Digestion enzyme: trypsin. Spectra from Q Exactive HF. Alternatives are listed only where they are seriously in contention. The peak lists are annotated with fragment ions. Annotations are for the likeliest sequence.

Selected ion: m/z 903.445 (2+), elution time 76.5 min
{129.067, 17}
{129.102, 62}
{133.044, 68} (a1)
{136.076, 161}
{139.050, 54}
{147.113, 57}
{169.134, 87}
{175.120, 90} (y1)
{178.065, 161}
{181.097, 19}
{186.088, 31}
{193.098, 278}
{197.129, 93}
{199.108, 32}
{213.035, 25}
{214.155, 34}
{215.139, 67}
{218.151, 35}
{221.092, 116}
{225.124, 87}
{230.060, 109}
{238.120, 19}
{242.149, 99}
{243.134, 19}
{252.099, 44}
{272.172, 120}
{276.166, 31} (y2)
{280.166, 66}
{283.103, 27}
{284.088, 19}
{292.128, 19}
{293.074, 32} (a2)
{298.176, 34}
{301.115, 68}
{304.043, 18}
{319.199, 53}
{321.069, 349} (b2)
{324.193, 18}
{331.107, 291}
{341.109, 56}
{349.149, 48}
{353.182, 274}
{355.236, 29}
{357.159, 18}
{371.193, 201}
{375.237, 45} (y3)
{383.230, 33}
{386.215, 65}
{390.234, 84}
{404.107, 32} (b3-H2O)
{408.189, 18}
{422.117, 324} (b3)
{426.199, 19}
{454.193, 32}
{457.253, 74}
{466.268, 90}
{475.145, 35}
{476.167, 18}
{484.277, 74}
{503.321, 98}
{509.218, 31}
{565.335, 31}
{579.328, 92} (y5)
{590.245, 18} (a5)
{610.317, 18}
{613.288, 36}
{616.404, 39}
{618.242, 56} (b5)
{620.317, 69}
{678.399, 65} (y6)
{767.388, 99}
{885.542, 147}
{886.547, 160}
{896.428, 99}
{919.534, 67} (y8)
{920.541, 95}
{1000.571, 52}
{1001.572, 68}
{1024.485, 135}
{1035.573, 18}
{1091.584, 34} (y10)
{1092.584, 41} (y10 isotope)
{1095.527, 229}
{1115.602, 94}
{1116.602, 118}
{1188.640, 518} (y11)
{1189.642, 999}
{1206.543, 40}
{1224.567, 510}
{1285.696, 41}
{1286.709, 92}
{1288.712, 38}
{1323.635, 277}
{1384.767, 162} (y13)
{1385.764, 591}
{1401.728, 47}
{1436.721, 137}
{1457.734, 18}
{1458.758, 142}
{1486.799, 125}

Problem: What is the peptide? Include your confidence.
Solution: C[Carbamidomethyl]C[Carbamidomethyl]TPVPGDQIVGFVTR
Certainty: 0.90
Also possible: -

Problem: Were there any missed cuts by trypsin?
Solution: No.